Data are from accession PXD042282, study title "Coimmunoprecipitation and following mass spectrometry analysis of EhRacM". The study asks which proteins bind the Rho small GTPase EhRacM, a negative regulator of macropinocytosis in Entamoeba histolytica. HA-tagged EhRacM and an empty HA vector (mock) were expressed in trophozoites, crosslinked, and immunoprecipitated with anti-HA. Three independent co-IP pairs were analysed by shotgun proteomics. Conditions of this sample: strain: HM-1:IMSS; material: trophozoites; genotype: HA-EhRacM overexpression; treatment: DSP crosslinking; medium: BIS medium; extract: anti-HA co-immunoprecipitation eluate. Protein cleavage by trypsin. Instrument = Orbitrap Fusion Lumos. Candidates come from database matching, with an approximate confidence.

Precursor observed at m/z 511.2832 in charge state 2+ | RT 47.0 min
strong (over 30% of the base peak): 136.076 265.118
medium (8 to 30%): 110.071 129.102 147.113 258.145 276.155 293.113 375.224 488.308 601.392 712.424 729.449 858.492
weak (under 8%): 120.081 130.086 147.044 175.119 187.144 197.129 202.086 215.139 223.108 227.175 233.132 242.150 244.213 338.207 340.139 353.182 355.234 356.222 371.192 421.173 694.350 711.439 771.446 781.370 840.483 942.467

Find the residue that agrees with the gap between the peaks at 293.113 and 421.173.
Gap of 128.060 observed, consistent with residue mass 128.059 for glutamine (Q).

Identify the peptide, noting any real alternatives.
YEQLLVEK (confidence 99%)

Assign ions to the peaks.
129.102 [y1-H2O], 130.086 [y1-NH3], 136.076 [imm Y], 147.113 [y1], 227.175 [LL internal], 242.150 [QL internal], 258.145 [y2-H2O], 265.118 [a2], 276.155 [y2], 293.113 [b2], 353.182 [EQL-H2O internal], 355.234 [QLL internal], 356.222 [y6-H2O^2+], 371.192 [EQL internal], 375.224 [y3], 421.173 [b3], 488.308 [y4], 601.392 [y5], 711.439 [y6-H2O], 712.424 [y6-NH3], 729.449 [y6], 840.483 [y7-H2O], 858.492 [y7]